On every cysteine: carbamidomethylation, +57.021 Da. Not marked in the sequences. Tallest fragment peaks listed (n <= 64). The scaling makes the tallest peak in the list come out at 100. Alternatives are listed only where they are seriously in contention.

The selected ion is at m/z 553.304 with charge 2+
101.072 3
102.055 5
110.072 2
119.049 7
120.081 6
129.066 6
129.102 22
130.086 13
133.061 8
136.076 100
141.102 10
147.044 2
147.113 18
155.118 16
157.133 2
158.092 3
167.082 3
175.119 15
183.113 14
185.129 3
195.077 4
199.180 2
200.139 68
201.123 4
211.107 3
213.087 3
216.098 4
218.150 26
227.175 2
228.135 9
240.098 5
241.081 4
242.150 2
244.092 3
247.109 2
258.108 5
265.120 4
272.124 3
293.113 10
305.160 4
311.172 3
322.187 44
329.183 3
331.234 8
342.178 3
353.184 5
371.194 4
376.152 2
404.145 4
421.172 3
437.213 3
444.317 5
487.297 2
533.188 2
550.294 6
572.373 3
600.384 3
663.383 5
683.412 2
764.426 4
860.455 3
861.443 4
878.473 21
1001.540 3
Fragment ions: 120.081 immonium F, 158.092 y1-NH3+, 175.119 y1+, 200.139 a2+, 211.107 b2-NH3+, 228.135 b2+, 305.160 y2-NH3+, 311.172 int(INT-H2O), 322.187 y2+, 329.183 int(INT), 342.178 b3+, 437.213 y3+, 550.294 y4+, 663.383 y5+, 764.426 y6+, 860.455 y7-H2O+, 861.443 y7-NH3+, 878.473 y7+
Sequence: NINTLIDFR (confidence 99%)
Mods: none | Molecular formula: C49H80N14O15 | Bonds covered: 7 of 8 | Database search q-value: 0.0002 | Source protein: GTPase Obg (obg, Q0K6P6) | Precursor neutral mass: 1104.593 Da

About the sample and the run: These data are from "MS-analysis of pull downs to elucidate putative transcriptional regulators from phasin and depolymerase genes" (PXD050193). The sample analysed here came from Cupriavidus necator H16. Digestion was done with trypsin. MS used: Q Exactive HF. These are deconvoluted peaks, so an ion of higher charge, the precursor included, can appear at its 1+ m/z.